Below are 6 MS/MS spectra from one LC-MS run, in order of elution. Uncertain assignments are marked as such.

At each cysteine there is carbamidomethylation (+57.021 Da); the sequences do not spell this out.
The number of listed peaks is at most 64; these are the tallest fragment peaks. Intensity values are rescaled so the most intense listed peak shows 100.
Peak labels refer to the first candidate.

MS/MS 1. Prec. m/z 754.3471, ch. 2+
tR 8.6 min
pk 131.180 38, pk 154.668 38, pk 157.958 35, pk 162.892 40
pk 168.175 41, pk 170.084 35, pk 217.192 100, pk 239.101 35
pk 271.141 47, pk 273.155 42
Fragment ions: [(271.141, "b3")]
Leading candidate: GNVISDM(ox)KNEPCK
How sure: toss-up, 60%
Competing matches: none

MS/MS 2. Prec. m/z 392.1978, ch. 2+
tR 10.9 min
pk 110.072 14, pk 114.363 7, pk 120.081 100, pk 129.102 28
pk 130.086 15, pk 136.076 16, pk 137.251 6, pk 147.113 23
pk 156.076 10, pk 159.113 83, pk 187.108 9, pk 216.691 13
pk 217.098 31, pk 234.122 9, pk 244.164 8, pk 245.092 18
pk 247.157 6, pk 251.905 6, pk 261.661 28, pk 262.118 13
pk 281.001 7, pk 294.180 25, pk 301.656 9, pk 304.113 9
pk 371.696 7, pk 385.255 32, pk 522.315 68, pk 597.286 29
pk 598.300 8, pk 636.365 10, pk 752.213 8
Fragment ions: none
Leading candidate: none found

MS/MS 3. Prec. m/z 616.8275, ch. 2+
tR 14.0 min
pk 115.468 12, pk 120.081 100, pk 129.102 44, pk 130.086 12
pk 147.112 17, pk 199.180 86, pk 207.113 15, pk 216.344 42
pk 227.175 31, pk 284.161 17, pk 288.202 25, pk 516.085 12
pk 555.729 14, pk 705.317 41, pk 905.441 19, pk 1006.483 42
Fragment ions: [(147.112, "y1"), (705.317, "y6"), (905.441, "y8"), (1006.483, "y9"), (227.175, "b2"), (129.102, "y1-H2O"), (130.086, "y1-NH3"), (199.180, "a2")]
Leading candidate: ILTSISNNQDK
How sure: very likely, 90%
Competing matches: none
Error: -0.3 ppm
Matched intensity: 55%

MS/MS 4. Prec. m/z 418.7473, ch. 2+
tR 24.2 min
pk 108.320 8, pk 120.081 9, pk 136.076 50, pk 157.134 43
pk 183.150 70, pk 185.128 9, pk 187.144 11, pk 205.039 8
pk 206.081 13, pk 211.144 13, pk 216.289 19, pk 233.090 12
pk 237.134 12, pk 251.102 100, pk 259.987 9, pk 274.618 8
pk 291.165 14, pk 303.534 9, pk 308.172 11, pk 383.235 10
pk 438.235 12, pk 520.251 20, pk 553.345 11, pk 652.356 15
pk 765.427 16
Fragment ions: [(291.165, "y3"), (438.235, "y4"), (652.356, "y6"), (383.235, "y7^2"), (185.128, "b2"), (157.134, "a2"), (120.081, "imm(F)")]
Leading candidate: ALTLFGSK
How sure: likely, 65%
Competing matches: none

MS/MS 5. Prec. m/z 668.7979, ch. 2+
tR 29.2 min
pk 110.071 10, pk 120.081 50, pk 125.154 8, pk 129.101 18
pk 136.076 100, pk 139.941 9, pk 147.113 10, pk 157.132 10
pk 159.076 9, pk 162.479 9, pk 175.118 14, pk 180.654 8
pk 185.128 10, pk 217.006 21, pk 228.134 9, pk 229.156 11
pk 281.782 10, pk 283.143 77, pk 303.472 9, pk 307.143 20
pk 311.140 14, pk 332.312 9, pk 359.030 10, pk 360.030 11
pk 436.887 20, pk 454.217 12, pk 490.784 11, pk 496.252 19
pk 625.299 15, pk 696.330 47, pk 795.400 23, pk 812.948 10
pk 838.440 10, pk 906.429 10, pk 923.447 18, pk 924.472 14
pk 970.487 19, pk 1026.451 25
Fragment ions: [(147.113, "y1"), (307.143, "y2"), (454.217, "y3"), (1026.451, "y8"), (311.140, "b2"), (129.101, "y1-H2O"), (283.143, "a2"), (120.081, "imm(F)"), (136.076, "imm(Y)")]
Leading candidate: YFTDIENFCK
How sure: likely, 65%
Competing matches: none

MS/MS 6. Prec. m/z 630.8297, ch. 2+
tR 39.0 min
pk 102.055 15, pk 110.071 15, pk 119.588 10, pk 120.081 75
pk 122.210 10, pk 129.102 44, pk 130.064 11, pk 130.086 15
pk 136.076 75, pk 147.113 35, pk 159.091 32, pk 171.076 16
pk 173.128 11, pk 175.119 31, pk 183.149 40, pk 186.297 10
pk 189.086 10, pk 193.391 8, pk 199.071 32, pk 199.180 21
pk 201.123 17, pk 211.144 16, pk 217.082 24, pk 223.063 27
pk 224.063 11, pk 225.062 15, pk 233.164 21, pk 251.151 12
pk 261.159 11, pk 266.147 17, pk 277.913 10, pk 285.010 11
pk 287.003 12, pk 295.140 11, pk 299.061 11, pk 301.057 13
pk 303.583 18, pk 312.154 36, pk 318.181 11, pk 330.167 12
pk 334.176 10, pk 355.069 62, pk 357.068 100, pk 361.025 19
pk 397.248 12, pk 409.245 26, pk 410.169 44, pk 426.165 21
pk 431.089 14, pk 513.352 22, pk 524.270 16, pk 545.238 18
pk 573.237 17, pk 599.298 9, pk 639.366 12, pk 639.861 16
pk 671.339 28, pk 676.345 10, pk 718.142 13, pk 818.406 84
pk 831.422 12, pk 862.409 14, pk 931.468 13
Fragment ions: [(147.113, "y1"), (409.245, "y3"), (524.270, "y4"), (671.339, "y5"), (818.406, "y6"), (217.082, "b2"), (330.167, "b3"), (129.102, "y1-H2O"), (130.086, "y1-NH3"), (199.071, "b2-H2O"), (312.154, "b3-H2O"), (102.055, "a1"), (189.086, "a2"), (410.169, "int(FFD)"), (426.165, "int(FDY)"), (573.237, "int(FFDY)"), (120.081, "imm(F)"), (136.076, "imm(Y)")]
Leading candidate: ESLLFFDYVK
How sure: near certain, 98%
Competing matches: none
Error: +0.8 ppm
Matched intensity: 43%

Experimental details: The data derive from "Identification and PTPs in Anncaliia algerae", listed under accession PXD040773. The biological material was derived from Anncaliia algerae. Proteolysis: trypsin. Recorded with HCD fragmentation (instrument: Q Exactive HF).